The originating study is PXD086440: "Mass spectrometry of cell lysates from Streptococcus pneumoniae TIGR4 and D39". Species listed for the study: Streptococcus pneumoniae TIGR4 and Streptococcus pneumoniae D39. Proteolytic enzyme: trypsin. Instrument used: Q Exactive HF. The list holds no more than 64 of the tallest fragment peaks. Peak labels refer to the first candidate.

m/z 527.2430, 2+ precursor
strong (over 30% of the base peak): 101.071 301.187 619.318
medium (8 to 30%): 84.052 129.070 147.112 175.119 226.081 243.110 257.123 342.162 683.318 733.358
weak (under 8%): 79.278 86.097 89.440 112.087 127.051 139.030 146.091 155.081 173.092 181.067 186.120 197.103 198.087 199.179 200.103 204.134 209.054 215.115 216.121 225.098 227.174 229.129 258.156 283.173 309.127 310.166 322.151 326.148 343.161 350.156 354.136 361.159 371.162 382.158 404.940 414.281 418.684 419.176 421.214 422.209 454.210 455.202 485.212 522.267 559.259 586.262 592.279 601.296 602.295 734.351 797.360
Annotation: 175.119: y1+ | 322.151: y2+ | 485.212: y3+ | 586.262: y4+ | 683.318: y5+ | 342.162: y5++ | 797.360: y6+ | 257.123: b3+ | 371.162: b4+ | 258.156: y2-CH4SO+ | 421.214: y3-CH4SO+ | 522.267: y4-CH4SO+ | 619.318: y5-CH4SO+ | 733.358: y6-CH4SO+ | 454.210: y7-H2O++ | 354.136: b4-NH3+ | 101.071: a2+ | 229.129: a3+ | 112.087: R-NH3 immonium
Assignment: GAQNPTYM(+15.99)R [99%]
Intensity explained: 39%; Bond coverage: 6 of 8; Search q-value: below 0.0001; From protein: N-acetylglucosamine-6-phosphate deacetylase (nagA, A0A0H2ZNU1); Residues whose order the peaks leave open: G1-Q3